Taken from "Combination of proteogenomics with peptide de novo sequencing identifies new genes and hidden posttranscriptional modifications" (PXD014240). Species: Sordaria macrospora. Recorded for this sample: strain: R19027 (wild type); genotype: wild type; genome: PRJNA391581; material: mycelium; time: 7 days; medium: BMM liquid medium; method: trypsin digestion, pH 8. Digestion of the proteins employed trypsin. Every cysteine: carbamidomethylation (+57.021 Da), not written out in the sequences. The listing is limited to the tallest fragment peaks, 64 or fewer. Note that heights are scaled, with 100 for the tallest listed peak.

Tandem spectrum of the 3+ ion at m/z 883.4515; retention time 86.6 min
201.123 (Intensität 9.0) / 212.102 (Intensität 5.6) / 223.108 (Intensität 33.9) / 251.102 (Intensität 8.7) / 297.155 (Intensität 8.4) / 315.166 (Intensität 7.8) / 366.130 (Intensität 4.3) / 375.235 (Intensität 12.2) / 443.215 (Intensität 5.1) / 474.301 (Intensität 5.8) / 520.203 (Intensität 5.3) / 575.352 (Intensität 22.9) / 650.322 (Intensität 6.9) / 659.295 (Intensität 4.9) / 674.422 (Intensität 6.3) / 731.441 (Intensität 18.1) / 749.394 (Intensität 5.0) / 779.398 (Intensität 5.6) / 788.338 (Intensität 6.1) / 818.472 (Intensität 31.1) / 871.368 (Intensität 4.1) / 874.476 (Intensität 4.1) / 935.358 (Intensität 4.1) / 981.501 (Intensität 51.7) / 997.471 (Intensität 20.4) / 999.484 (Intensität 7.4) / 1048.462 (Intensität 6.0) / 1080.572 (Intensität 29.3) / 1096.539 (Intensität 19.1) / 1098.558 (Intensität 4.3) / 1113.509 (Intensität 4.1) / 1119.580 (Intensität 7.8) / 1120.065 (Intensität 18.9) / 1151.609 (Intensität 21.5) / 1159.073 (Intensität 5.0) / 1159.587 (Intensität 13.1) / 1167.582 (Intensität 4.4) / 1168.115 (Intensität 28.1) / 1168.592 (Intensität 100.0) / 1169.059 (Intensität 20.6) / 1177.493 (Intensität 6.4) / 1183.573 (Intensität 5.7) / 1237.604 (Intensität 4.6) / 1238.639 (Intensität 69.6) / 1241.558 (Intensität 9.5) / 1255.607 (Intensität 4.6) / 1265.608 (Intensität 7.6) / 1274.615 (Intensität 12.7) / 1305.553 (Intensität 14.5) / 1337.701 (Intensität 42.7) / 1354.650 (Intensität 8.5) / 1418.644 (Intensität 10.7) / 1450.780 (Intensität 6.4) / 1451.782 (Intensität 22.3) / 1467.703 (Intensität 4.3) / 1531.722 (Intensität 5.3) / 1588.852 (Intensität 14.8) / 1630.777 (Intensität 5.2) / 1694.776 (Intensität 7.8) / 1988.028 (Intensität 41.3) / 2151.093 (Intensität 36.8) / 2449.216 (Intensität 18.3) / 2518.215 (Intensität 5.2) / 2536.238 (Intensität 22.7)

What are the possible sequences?
1) LSNPSYGDLNHLVSAVM(+31.99)SGVTVSLR (fairly confident)

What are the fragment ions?
201.123 b2
297.155 b3-18
315.166 b3
375.235 y3
474.301 y4
520.203 int. PSYGD
575.352 y5
674.422 y6
731.441 y7
818.472 y8
981.501 y9
1080.572 y10
1151.609 y11
1159.073 y22-17^2
1167.582 y22^2
1237.604 b24^2
1238.639 y12
1337.701 y13
1450.780 y14
2518.215 y24-17

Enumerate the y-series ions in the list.
y3, y4, y5, y6, y7, y8, y9, y10, y11, y12, y13, y14 and y22.

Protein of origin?
Tubulin beta chain (SMACR_00640, A0A8S8ZB69), residues 171 to 195 (not unique: other genes encoding it, 1).